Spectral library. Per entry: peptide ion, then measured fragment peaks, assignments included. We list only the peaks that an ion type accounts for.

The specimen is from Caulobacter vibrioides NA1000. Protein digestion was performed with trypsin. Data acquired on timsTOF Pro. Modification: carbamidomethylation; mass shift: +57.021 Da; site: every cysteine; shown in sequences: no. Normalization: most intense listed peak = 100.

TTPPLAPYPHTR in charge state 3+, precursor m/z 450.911
x=282.181 y=7.9 <PLA internal>
x=383.547 y=12.4 <y10(3+)>
x=395.214 y=9.6 <y3-H2O>
x=413.227 y=24.8 <y3>
x=493.255 y=24.1 <y4-NH3>
x=510.278 y=100.0 <y4>
x=526.285 y=11.9 <y9(2+)>
x=574.815 y=15.0 <y10(2+)>
x=673.342 y=23.9 <y5>
x=770.394 y=78.7 <y6>
x=954.517 y=10.3 <y8>
x=1051.566 y=8.4 <y9>
Confidence in the match: almost certain, 99%

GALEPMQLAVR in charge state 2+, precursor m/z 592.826
x=242.152 y=3.5 <b3>
x=274.187 y=1.5 <y2>
x=343.198 y=3.4 <a4>
x=345.224 y=3.9 <y3>
x=357.158 y=3.4 <PMQ internal>
x=359.209 y=1.9 <y6(2+)>
x=371.192 y=8.6 <b4>
x=458.313 y=4.3 <y4>
x=586.365 y=9.4 <y5>
x=717.406 y=6.9 <y6>
x=797.425 y=2.2 <y7-NH3>
x=814.460 y=100.0 <y7>
x=925.483 y=2.9 <y8-H2O>
x=943.504 y=13.8 <y8>
x=1056.591 y=2.5 <y9>
Confidence in the match: almost certain, 99%

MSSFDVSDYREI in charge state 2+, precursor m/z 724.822
x=219.078 y=25.0 <b2>
x=568.210 y=34.6 <b5>
x=580.312 y=91.2 <y4>
x=695.334 y=25.5 <y5>
x=782.367 y=100.0 <y6>
x=881.433 y=68.5 <y7>
x=996.469 y=43.4 <y8>
x=1230.547 y=17.9 <y10>
Confidence in the match: almost certain, 99%

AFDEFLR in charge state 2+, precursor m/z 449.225
x=217.080 y=1.8 <DE-CO internal>
x=245.077 y=2.6 <DE internal>
x=271.174 y=3.5 <y2-NH3>
x=288.201 y=1.1 <y2>
x=334.137 y=2.0 <b3>
x=374.135 y=2.1 <FDE-H2O internal>
x=392.146 y=5.1 <FDE internal>
x=418.243 y=3.1 <y3-NH3>
x=435.272 y=15.0 <y3>
x=505.229 y=1.8 <DEFL internal>
x=546.301 y=6.3 <y4-H2O>
x=564.313 y=39.4 <y4>
x=661.328 y=6.0 <y5-H2O>
x=662.312 y=4.3 <y5-NH3>
x=679.341 y=100.0 <y5>
x=826.409 y=11.5 <y6>
Confidence in the match: almost certain, 99%

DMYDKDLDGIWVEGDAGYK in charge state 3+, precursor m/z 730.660
x=367.195 y=6.2 <y3>
x=438.234 y=10.6 <y4>
x=525.164 y=2.4 <b4>
x=527.214 y=4.8 <b9(2+)>
x=553.265 y=4.2 <y5>
x=610.282 y=48.8 <y6>
x=721.319 y=8.5 <y7-H2O>
x=739.325 y=100.0 <y7>
x=768.282 y=3.8 <b6>
x=838.395 y=72.6 <y8>
x=881.367 y=3.1 <b7>
x=996.398 y=4.2 <b8>
x=1007.447 y=23.8 <y9-NH3>
x=1024.473 y=97.2 <y9>
x=1035.406 y=2.7 <b9-H2O>
x=1053.417 y=30.8 <b9>
x=1138.505 y=5.2 <a10>
x=1166.502 y=52.2 <b10>
x=1352.581 y=31.8 <b11>
x=1451.655 y=9.2 <b12>
x=1943.901 y=14.2 <y17>
Confidence in the match: almost certain, 99%